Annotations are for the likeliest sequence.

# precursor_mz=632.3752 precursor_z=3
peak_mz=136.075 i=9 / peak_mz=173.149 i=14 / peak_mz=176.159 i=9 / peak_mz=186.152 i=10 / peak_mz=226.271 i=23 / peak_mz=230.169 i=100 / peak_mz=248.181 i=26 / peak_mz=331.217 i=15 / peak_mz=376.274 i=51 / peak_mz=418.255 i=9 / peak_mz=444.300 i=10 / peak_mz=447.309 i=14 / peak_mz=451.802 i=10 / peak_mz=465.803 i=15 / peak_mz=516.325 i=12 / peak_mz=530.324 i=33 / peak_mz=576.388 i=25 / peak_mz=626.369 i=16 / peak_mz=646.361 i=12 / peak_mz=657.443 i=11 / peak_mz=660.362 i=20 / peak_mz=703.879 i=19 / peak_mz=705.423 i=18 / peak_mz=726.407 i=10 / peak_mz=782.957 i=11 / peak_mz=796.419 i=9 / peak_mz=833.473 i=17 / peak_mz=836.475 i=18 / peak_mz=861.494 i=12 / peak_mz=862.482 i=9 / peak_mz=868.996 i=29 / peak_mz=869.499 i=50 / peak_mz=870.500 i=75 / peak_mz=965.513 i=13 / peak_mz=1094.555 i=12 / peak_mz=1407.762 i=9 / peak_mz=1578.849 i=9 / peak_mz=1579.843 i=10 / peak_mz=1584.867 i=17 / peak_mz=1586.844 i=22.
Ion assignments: y1 +K(tmt) at 376.274 | y3 +SL at 576.388 | y5 +ME at 836.475 | y6 +E at 965.513 | y7 +E at 1094.555 | y8^2 +K(tmt) at 726.407 | y9^2 +L at 782.957 | b1 +(tmt)-T at 331.217 | b2 +L at 444.300 | b4^2 +K(tmt)E at 465.803 | b5^2 +E at 530.324 | b7^2 +ME at 660.362 | b8^2 +S at 703.879 | precursor-18^3 at 626.369 | intact tag at 230.169
First choice: (tmt)-TLK(tmt)EEMESLK(tmt)
Match confidence: 99%
Modified residues: a TMT 6/10/11-plex tag on the N-terminus, a TMT 6/10/11-plex tag on K3 and a TMT 6/10/11-plex tag on K10; Formula: C75[13C]12H150N15[15N]3O25S; Bonds covered: 8 of 9; From protein: CTTNBP2 N-terminal-like protein (CTTNBP2NL, Q9P2B4); Protein positions: 262-271; Species: Homo sapiens; Precursor neutral mass: 1894.104 Da

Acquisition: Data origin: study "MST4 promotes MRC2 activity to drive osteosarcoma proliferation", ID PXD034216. The specimen is from Homo sapiens. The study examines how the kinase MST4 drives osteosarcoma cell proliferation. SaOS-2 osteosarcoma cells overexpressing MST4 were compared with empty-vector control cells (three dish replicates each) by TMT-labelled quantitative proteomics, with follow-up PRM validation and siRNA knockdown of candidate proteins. Sample conditions: strain: SaOS-2; material: osteosarcoma cells; tmt mix: MST4 overexpression and empty vector control, three replicates each. Peptides were generated by digestion with trypsin. Spectra from Orbitrap Fusion, fragmentation method HCD.